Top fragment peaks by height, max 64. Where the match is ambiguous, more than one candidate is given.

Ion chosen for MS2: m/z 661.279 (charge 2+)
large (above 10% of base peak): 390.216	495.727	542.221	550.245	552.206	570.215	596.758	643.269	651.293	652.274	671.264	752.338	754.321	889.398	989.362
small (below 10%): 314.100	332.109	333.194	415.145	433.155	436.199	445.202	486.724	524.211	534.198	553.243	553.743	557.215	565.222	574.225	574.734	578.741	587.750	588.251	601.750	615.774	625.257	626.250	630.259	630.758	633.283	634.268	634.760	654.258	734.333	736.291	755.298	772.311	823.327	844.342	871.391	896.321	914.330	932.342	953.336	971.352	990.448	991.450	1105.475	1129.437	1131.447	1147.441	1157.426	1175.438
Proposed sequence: unknown
Measured neutral mass: 1320.543 Da

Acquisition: Species: Adineta vaga. Sample details: material: whole animal soluble protein extract. The digest was prepared with trypsin. MS instrument: timsTOF Pro.